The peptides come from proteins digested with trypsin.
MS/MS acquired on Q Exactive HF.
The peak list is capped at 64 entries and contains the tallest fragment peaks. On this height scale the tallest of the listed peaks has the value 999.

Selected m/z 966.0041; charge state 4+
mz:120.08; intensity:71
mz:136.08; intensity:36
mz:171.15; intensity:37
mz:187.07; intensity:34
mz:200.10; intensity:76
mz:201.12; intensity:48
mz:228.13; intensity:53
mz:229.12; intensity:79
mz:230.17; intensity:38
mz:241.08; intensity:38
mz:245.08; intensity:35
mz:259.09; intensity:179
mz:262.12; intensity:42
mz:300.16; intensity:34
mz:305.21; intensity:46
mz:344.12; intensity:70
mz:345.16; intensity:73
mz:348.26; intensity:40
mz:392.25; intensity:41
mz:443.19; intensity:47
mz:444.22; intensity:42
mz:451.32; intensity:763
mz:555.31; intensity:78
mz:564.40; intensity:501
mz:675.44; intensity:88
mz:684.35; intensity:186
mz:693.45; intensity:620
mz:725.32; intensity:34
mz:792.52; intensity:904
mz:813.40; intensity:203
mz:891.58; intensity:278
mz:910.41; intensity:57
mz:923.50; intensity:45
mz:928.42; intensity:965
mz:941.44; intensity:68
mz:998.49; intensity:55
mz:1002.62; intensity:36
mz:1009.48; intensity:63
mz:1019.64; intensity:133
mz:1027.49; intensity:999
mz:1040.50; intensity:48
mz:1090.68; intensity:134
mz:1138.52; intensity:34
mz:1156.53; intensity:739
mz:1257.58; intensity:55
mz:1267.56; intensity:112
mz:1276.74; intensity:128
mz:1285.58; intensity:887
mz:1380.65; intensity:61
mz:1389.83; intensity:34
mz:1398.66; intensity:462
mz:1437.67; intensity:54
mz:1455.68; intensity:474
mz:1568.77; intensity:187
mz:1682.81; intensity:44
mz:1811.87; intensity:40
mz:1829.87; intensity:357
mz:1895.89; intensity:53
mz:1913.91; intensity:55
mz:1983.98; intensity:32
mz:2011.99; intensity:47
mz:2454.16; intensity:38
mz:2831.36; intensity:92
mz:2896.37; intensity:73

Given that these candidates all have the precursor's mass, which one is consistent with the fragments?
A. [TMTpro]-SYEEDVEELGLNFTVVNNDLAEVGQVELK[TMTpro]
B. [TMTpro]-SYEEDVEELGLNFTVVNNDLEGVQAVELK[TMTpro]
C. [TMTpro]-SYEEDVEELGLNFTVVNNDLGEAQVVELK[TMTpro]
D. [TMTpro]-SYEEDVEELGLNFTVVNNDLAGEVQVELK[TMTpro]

Choice C, [TMTpro]-SYEEDVEELGLNFTVVNNDLGEAQVVELK[TMTpro].

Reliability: confident
Peak annotations: 120.08: F immonium, 136.08: Y immonium, 187.07: internal-GE, 200.10: internal-AQ, 201.12: internal-TV, 228.13: internal-LN, 229.12: internal-VE, 241.08: internal-EE-H2O, 245.08: internal-ED, 259.09: internal-EE, 262.12: internal-NF, 300.16: internal-ELG, 305.21: cleaved tag, 344.12: internal-NND, 392.25: b1, 443.19: internal-VNND, 451.32: y1, 555.31: b2, 564.40: y2, 675.44: y3-H2O, 684.35: b3, 693.45: y3, 792.52: y4, 813.40: b4, 891.58: y5, 910.41: b5-H2O, 928.42: b5, 1002.62: y6-NH3, 1009.48: b6-H2O, 1019.64: y6, 1027.49: b6, 1090.68: y7, 1138.52: b7-H2O, 1156.53: b7, 1257.58: a8, 1267.56: b8-H2O, 1276.74: y9, 1285.58: b8, 1380.65: b9-H2O, 1389.83: y10, 1398.66: b9, 1437.67: b10-H2O, 1455.68: b10, 1568.77: b11, 1682.81: b12, 1811.87: b13-H2O, 1829.87: b13, 1913.91: b14-NH3, 2011.99: b15-H2O, 2454.16: b19-H2O